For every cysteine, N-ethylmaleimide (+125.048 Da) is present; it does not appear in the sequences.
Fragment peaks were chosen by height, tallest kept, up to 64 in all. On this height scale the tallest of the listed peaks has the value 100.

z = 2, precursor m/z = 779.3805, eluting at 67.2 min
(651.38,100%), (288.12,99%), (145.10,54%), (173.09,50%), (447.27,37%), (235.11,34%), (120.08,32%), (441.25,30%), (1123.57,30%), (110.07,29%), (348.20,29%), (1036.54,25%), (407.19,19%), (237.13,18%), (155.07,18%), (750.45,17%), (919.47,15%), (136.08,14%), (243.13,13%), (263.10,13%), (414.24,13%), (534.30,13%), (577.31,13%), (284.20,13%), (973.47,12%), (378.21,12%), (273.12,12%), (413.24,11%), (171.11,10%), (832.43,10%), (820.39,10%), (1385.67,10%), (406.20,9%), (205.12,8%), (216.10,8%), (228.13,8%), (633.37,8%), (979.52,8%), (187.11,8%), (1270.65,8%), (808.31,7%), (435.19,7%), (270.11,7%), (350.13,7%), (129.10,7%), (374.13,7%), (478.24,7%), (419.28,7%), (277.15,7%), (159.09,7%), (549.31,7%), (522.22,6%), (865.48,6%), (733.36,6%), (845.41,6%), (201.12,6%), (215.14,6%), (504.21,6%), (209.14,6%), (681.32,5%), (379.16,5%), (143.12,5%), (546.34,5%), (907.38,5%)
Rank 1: TADFSGNDVPLHVSV 99%
Mods: none | Calculated mass: 1556.7471 Da | Matched intensity: 72% | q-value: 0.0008 | Order taken from the database: T1-A2, P10-L11, H12-V13, S14-V15
Fragment assignments: y2 (205.12); y4 (441.25); y6 (651.38); y7 (750.45); y8 (865.48); y9 (979.52); y10 (1036.54); y11 (1123.57); y12 (1270.65); y13 (1385.67); b2 (173.09); b3 (288.12); b4 (435.19); b5 (522.22); b8 (808.31); b9 (907.38); y2-H2O (187.11); y6-H2O (633.37); b3-H2O (270.11); b5-H2O (504.21); a2 (145.10); a4 (407.19); int(HV-CO) (209.14); int(FS) (235.11); int(HV) (237.13); int(DF) (263.10); int(PLH) (348.20); int(DFS) (350.13); int(SGND) (374.13); int(VPLH) (447.27); int(PLHVS) (534.30); imm. H (110.07); imm. F (120.08)

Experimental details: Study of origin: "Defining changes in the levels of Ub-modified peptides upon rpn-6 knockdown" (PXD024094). Source species: Caenorhabditis elegans. Recorded for this sample: material: whole worms; genotype: wild type; time: day 5 of adulthood; extract: diGly (K-ε-GG) peptide enrichment; treatment: vector RNAi (control). The peptides come from proteins digested with trypsin. How were the spectra acquired? On Q Exactive HF, using HCD.